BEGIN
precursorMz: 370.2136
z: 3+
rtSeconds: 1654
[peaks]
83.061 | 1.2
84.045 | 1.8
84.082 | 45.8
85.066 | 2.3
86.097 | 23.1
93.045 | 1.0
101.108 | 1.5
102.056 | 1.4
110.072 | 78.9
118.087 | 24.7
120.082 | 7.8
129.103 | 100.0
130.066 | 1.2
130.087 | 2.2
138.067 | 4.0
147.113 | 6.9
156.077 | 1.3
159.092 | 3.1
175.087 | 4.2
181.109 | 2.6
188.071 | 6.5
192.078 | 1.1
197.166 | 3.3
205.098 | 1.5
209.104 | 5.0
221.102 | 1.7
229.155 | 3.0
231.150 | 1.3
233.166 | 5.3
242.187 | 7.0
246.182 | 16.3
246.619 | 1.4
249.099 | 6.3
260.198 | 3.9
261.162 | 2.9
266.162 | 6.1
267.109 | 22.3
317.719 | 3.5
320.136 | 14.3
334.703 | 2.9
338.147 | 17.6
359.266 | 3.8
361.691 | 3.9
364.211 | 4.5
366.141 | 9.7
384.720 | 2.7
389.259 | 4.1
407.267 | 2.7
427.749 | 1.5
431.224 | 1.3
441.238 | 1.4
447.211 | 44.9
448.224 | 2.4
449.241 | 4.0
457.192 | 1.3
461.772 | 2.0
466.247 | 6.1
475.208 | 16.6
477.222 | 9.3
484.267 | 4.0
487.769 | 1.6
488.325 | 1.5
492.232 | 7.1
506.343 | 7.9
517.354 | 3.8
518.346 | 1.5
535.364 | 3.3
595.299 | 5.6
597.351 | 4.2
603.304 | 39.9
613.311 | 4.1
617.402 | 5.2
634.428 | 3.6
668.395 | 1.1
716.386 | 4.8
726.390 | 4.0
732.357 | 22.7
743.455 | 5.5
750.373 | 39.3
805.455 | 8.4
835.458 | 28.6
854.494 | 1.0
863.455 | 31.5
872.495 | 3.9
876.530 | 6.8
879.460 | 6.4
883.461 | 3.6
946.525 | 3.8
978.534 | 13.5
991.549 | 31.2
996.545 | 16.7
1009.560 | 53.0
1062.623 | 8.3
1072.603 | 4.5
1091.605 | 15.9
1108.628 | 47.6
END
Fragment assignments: y1 +V 118.087 | y2 +K 246.182 | y3 +L 359.266 | y5 +KF 634.428 | y5²⁺ 317.719 | b2 +HE 267.109 | b3 +A 338.147 | b4 +H 475.208 | b5 +K 603.304 | b6 +F 750.373 | b7 +L 863.455 | b8 +K 991.549 | y2-NH3 229.155 | y4-H2O 488.325 | y5-NH3 617.402 | b2-H2O 249.099 | b3-H2O 320.136 | b4-H2O 457.192 | b6-H2O 732.357 | b8-NH3²⁺ 487.769 | a4 447.211 | a7 835.458 | precursor-H2O³⁺ 364.211 | precursor 1108.628 | int AH-CO 181.109 | int AH 209.104 | int FL-CO 233.166 | int LK 242.187 | int FL 261.162 | int HK 266.162 | int KFL 389.259 | int AHKF 484.267 | int KFLK 517.354 | E-H2O immonium 84.045 | K-NH3 immonium 84.082 | L/I immonium 86.097 | K immonium 101.108 | E immonium 102.056 | H immonium 110.072 | F immonium 120.082
Proposed peptide: HEAHKFLKV [0.99]
Mods: none; Calculated monoisotopic mass: 1107.6189 Da; Share of listed intensity explained: 62%; Observed mass: 1107.619 Da; Residues the ladder does not order: H1-E2

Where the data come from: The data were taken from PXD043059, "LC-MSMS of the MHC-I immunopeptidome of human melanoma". The sample analysed here came from Homo sapiens. The sample: extract: MHC class I immunoprecipitated peptides. The spectra come from peptides that were not subjected to protease digestion. The instrument in this experiment was orbitrap.